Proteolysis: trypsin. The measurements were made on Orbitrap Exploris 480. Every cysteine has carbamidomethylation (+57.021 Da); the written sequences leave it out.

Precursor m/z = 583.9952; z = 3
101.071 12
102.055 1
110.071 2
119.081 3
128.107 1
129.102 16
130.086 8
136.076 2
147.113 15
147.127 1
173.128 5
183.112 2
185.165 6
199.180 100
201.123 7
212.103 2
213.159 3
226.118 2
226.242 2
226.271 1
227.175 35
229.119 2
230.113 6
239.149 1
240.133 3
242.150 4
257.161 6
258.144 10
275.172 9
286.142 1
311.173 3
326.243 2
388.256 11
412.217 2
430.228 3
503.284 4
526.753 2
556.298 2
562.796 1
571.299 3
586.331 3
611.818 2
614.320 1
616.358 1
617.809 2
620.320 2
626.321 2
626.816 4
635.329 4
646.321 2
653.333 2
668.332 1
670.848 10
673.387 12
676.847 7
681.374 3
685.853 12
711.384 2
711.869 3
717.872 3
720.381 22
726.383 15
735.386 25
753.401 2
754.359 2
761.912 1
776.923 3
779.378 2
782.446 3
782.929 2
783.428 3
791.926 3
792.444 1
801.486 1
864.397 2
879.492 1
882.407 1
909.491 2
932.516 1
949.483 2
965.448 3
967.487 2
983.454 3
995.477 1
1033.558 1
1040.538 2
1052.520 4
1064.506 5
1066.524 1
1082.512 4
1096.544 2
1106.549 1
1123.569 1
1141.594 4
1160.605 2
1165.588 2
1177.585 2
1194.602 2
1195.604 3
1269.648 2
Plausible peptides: no confident match
Observed mass: 1748.964 Da